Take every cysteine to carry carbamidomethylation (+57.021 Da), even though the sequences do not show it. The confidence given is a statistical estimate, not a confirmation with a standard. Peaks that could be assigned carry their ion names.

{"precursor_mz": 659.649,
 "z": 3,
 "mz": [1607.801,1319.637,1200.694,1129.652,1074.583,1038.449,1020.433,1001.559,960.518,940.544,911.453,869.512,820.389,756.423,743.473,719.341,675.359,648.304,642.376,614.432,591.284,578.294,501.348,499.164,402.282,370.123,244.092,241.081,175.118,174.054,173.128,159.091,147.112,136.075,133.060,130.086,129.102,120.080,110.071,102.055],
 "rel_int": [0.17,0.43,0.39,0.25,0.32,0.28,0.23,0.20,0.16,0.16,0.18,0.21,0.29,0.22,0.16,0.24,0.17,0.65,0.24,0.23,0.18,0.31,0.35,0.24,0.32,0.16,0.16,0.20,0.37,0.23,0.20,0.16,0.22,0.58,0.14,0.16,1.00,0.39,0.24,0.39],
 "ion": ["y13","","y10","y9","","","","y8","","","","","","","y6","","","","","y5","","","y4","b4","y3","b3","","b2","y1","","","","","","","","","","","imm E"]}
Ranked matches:
1. (-17.03)-QEEEMM(+15.99)AKEEELVKVR | low
2. (-17.03)-QEEEM(+15.99)MAKEEELVKVR | low
Protein: Myosin-9 (MYH9, P35579)
Organism: Homo sapiens
Precursor neutral mass: 1975.925 Da

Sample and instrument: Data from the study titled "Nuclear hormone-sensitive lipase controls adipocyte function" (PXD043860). Origin (species): Homo sapiens. The protease here was trypsin. The instrument was Q Exactive. Processing: isotope clusters collapsed and converted to charge 1; other peaks left as measured.